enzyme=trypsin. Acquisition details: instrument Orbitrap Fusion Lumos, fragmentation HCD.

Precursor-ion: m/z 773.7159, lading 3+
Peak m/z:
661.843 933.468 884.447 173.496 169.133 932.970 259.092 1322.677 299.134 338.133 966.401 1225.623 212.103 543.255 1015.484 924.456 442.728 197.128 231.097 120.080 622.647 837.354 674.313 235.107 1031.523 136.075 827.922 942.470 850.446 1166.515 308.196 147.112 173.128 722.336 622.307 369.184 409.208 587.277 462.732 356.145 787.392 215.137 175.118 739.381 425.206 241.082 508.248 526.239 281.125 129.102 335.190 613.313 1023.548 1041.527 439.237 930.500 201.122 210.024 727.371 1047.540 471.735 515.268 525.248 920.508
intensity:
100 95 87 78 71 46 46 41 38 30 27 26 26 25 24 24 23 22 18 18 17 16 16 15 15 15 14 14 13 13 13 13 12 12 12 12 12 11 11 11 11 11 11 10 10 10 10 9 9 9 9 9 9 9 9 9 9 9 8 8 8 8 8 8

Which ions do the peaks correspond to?
m/z 147.112: y1
m/z 335.190: y3
m/z 587.277: y5
m/z 674.313: y6
m/z 787.392: y7
m/z 884.447: y8
m/z 442.728: y8(2+)
m/z 1015.484: y9
m/z 508.248: y9(2+)
m/z 1225.623: y11
m/z 613.313: y11(2+)
m/z 1322.677: y12
m/z 661.843: y12(2+)
m/z 932.970: y17(2+)
m/z 259.092: b2
m/z 356.145: b3
m/z 129.102: y1-H2O
m/z 924.456: y17-NH3(2+)
m/z 241.082: b2-H2O
m/z 338.133: b3-H2O
m/z 231.097: a2
m/z 169.133: PV-CO internal
m/z 173.128: LS-CO internal
m/z 197.128: PV internal
m/z 201.122: LS internal
m/z 212.103: PN internal
m/z 281.125: PNS-H2O internal
m/z 299.134: PNS internal
m/z 308.196: PPL internal
m/z 439.237: PFPP internal
m/z 543.255: PNSPF internal
m/z 120.080: imm F
m/z 933.468: y17(2+) M+1

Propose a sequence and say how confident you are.
EEPVPNSPFPPLMPLSHDTSK
Est. probability: 99%

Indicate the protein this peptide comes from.
Synaptojanin-1 (Synj1, Q8CHC4), residues 1439 to 1459.

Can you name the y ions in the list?
y1, y3, y5, y6, y7, y8, y9, y11, y12 and y17.